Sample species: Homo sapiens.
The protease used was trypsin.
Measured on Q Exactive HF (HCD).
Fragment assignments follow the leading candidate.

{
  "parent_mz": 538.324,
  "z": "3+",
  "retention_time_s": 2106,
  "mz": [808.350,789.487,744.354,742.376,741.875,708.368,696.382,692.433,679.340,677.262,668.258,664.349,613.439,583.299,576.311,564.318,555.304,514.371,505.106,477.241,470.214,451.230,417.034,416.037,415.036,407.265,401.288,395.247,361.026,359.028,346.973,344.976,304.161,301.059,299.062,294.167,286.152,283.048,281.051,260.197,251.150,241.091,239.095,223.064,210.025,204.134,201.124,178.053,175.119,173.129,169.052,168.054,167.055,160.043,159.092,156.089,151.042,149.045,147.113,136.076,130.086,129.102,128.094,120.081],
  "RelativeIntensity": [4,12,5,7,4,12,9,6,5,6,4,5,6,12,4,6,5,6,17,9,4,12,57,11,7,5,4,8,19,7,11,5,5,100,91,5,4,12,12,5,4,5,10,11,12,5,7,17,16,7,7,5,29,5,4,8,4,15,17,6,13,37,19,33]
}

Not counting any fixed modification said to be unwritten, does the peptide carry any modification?
None to report.

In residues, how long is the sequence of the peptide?
14 residues long.

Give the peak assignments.
- 147.113: y1 +K
- 260.197: y2 +L
- 407.265: y3 +F
- 204.134: y3^2
- 692.433: y6 +SVV
- 789.487: y7 +P
- 395.247: y7^2
- 470.214: b4
- 583.299: b5 +L
- 696.382: b6 +I
- 129.102: y1-18
- 130.086: y1-17
- 555.304: a5
- 120.081: immonium F

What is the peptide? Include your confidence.
FGQHLIKPSVVFLK
Est. probability: 99%
Lower-ranked matches: none in contention

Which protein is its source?
Bis(5'-adenosyl)-triphosphatase (FHIT, P49789), residues 5 to 18.